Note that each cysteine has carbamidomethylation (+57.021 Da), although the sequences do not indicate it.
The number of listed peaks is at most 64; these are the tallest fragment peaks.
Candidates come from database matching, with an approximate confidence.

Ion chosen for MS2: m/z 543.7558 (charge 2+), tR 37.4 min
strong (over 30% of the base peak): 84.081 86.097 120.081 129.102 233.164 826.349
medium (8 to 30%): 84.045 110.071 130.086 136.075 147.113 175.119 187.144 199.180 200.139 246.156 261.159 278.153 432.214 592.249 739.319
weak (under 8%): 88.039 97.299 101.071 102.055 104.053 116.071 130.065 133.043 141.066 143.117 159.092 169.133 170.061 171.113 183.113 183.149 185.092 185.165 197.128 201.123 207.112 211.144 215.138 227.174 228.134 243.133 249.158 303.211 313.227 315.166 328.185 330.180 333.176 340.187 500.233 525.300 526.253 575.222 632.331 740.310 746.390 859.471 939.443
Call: FLSFCGEAR [very strong, 99%]
Modified residues: only the fixed ones
Mass error: +0.6 ppm
Matched intensity: 60%
Neutral mass: 1085.497 Da
Stretches of unproven order: F1-L2, G6-E7
Peak identities: imm(E-H2O) 84.045 | imm(L/I) 86.097 | imm(E) 102.055 | imm(F) 120.081 | imm(C(cam)) 133.043 | y1 175.119 | internal LS-H2O 183.113 | internal LS 201.123 | a2 233.164 | y2 246.156 | b2 261.159 | b3-H2O 330.180 | y4 432.214 | y5-NH3 575.222 | y5 592.249 | y6 739.319 | y7 826.349

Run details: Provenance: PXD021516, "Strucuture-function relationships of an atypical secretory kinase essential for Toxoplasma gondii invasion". Sample organism: Toxoplasma gondii GT1. The digest was prepared with trypsin. Measured on Q Exactive Plus.